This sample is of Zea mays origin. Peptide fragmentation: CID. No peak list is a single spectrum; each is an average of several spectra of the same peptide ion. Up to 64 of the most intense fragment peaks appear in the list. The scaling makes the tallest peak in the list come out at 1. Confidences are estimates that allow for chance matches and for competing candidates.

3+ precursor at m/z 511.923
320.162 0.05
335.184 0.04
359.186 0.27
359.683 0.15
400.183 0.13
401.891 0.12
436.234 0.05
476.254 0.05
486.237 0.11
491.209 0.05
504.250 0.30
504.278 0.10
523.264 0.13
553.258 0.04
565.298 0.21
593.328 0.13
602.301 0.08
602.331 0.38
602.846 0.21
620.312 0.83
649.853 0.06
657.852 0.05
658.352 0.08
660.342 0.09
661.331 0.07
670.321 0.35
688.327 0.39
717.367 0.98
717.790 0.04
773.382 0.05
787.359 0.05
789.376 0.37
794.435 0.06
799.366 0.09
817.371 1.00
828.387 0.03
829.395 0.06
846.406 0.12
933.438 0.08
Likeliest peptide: YRPSPSEPPSTSTK (confidence 0.99)
Elemental formula: C66H104N18O24
Intensity explained: 75%
Cleavages seen: 9 of 13
Order taken from the database: Y1-R2, P3-S4, S12-K14
Marked peaks: 320.162 b2, 335.184 y3, 359.186 y7(2+), 359.683 y7(2+) isotope, 436.234 y4, 476.254 a4, 486.237 b4-H2O, 504.250 b4, 523.264 y5, 602.301 y6-H2O, 620.312 y6, 660.342 a6, 670.321 b6-H2O, 688.327 b6, 717.367 y7, 789.376 a7, 799.366 b7-H2O, 817.371 b7, 828.387 y8-H2O, 846.406 y8, 933.438 y9